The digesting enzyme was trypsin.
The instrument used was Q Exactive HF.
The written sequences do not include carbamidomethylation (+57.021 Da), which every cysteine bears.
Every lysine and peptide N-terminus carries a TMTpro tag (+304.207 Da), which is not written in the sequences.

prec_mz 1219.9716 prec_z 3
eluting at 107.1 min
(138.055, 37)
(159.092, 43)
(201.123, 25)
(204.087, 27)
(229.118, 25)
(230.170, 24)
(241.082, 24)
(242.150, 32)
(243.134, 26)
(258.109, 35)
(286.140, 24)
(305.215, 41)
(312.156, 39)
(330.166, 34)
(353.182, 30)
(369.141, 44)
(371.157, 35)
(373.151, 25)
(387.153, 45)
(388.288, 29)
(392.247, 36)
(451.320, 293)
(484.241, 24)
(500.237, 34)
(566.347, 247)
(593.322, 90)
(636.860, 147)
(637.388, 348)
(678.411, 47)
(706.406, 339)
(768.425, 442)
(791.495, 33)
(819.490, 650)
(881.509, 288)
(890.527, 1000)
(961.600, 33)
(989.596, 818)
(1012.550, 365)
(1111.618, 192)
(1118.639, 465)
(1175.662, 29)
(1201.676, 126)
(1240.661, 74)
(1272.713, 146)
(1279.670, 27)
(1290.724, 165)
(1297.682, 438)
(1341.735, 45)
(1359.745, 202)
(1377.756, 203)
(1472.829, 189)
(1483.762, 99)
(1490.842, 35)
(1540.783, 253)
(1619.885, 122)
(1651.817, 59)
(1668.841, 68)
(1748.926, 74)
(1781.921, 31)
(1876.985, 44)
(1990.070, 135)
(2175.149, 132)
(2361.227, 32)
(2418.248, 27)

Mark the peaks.
159.092 is Imm-W, 201.123 is SL internal, 229.118 is VE internal, 242.150 is QL internal, 243.134 is LE internal, 258.109 is EQ internal, 286.140 is GEV internal, 305.215 is intact tag, 312.156 is VET-18 internal, 330.166 is VET internal, 369.141 is EEQ-18 internal, 373.151 is WGE internal, 387.153 is EEQ internal, 392.247 is b1, 451.320 is y1, 500.237 is LEEQ internal, 566.347 is y2, 593.322 is b3, 637.388 is y3, 678.411 is a4, 706.406 is b4, 768.425 is y4, 791.495 is a5, 819.490 is b5, 881.509 is y5, 890.527 is b6, 961.600 is a7, 989.596 is b7, 1012.550 is y6, 1111.618 is y7, 1118.639 is b8, 1201.676 is b9-18, 1240.661 is y8, 1272.713 is b10-18, 1279.670 is y9-18, 1290.724 is b10, 1297.682 is y9, 1359.745 is b11-18, 1377.756 is b11, 1472.829 is b12-18, 1483.762 is y10, 1490.842 is b12, 1540.783 is y11, 1619.885 is b13, 1651.817 is y12-17, 1668.841 is y12, 1748.926 is b14, 1781.921 is y13, 1876.985 is b15, 1990.070 is b16, 2175.149 is b18, 2361.227 is b19, 2418.248 is b20

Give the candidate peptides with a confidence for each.
#1 SSNLLAVETASLEEQLQGWGEVMLMADK (99%)

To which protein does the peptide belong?
ADP-ribosylation-like factor 6-interacting protein (Arl6ip1, F7EPD6), residues 8 to 35; it is shared, with other genes numbering 1.

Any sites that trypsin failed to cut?
No.

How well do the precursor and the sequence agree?
The m/z calculates to 1219.9715, so the error is +0.1 ppm.

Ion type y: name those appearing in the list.
y1, y2, y3, y4, y5, y6, y7, y8, y9, y10, y11, y12 and y13.